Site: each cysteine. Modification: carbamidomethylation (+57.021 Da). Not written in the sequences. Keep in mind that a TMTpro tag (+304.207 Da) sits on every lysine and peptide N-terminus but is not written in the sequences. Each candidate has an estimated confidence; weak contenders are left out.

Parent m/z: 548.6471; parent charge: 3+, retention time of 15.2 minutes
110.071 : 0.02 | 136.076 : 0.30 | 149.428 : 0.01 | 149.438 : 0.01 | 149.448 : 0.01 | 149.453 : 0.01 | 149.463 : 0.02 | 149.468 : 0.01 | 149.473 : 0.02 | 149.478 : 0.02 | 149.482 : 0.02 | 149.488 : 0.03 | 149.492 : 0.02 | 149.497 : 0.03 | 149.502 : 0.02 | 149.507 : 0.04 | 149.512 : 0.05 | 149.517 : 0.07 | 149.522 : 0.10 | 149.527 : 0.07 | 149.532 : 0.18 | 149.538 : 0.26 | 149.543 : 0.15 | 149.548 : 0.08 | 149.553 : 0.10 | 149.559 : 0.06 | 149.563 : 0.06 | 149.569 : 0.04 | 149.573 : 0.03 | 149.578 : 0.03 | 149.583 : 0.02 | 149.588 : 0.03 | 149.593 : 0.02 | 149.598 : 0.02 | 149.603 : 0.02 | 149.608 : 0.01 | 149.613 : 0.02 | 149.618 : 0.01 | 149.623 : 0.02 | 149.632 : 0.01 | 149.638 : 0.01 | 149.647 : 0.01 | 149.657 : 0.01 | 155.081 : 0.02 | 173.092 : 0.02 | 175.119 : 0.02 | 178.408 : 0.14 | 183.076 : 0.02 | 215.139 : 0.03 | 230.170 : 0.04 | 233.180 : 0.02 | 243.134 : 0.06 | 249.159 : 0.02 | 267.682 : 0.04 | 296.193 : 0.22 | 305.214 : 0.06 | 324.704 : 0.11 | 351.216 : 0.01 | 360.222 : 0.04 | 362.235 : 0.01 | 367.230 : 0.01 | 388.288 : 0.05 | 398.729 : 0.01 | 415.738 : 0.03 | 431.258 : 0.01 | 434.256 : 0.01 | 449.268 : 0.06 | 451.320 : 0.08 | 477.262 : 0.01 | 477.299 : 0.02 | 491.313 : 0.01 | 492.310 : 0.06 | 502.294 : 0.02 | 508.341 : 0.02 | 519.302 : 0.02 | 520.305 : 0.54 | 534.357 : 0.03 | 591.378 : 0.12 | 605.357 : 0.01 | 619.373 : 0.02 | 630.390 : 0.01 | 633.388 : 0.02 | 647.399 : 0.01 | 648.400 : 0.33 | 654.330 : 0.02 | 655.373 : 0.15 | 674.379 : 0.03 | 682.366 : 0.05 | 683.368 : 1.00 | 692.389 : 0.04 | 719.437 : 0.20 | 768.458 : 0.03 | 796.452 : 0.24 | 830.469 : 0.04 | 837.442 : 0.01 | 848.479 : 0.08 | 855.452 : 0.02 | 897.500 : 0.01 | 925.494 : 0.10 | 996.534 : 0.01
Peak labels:
- b4, 683.368
- b3, 520.305
- y4, 648.400
- imm Y, 136.076
- b5, 796.452
- y3²⁺, 296.193
- y5, 719.437
- a4, 655.373
- y3, 591.378
- y4²⁺, 324.704
- b6, 925.494
- y6, 848.479
- y1, 451.320
- LE internal, 243.134
- b2, 449.268
- a3, 492.310
- cleaved tag, 305.214
- y5²⁺, 360.222
- y2²⁺, 267.682
- y6-H2O, 830.469
- y6-H2O²⁺, 415.738
- a5, 768.458
- LE-CO internal, 215.139
- y2, 534.357
- b3-H2O, 502.294
- y5-H2O²⁺, 351.216
- b7, 996.534
- b2-H2O, 431.258
- b1, 362.235
- y4-H2O, 630.390
- a6, 897.500
Candidate: GSAYLEAGGT[Dehydrated]K
Certainty: 90%
Modifications: dehydration on T10
Monoisotopic mass: 1642.9176 Da
Protein match: Exosome complex component MTR3 (EXOSC6, Q5RKV6)
Position in protein: 51-61
Precursor neutral mass: 1642.919 Da

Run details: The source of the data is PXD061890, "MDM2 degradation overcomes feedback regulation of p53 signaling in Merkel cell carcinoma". This sample is of Homo sapiens origin. The proteins underwent trypsin digestion. MS/MS on Orbitrap Fusion Lumos, fragmentation by HCD.